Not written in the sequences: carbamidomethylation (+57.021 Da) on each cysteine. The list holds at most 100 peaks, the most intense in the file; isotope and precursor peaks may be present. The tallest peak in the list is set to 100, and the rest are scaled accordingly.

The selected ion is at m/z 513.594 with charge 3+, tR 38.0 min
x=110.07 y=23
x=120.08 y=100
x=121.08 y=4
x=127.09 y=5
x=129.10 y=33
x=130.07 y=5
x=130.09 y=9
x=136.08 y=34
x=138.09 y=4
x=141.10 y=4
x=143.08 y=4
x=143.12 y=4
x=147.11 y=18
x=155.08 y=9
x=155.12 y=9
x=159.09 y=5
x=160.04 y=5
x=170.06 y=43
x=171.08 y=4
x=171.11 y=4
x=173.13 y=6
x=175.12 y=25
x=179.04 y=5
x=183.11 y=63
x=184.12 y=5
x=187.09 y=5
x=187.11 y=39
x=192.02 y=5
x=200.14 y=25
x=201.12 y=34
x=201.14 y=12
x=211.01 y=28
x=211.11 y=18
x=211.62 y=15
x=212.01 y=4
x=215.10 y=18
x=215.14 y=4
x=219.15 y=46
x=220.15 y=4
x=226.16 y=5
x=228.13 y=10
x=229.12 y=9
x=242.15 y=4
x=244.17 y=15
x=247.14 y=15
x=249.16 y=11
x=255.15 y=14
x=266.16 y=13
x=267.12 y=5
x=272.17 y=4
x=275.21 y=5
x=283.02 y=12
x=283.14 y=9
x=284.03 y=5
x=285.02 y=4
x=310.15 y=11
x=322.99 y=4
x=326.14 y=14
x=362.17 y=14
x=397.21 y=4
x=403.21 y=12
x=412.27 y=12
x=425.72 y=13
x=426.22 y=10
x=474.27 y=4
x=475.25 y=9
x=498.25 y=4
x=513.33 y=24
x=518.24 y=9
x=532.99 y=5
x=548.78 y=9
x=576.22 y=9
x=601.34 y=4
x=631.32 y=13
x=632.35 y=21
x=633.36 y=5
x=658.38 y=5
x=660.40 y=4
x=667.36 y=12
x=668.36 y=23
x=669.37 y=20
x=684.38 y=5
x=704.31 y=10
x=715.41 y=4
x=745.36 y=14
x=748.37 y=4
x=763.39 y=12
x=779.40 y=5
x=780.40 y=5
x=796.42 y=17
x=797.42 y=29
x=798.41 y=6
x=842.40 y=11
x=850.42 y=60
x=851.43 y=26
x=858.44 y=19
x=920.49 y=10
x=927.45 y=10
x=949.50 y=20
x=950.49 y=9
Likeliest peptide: EVDVFVSMGYHKK [very high, 99%]
Modified residues: none
Formula: C70H107N17O20S
Matched intensity: 38%
Backbone bonds with an ion: 9 of 12
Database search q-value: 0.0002
Protein match: Hyaluronan and proteoglycan link protein 1 (HAPLN1, P10915)
Protein positions: 91-103
Taxon: Homo sapiens
Observed mass: 1537.760 Da
Assignments: imm(F) at 120.08; y7 at 850.42; a2 at 201.12; imm(Y) at 136.08; y1-18 at 129.10; y7 13C at 851.43; imm(H) at 110.07; y5 at 632.35; y8 at 949.50; b2-18 at 211.11; y1 at 147.11; b3-18 at 326.14; int(DVF) at 362.17; y7(2+) at 425.72; y6 at 763.39; y3 at 412.27; y7(2+) 13C at 426.22; b2 at 229.12; y1-17 at 130.09; y9(2+) at 548.78; y8 13C at 950.49; y8(2+) at 475.25; y5 13C at 633.36; y2 at 275.21; imm(F) 13C at 121.08

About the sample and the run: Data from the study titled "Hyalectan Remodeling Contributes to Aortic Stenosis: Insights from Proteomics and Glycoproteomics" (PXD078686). Source organism: Homo sapiens. Conditions of this sample: material: aortic valve leaflet; extract: 4 M guanidine hydrochloride extract (core matrisome), deglycosylated. Protease: trypsin. Fragment spectra were generated by HCD and measured on Q Exactive HF.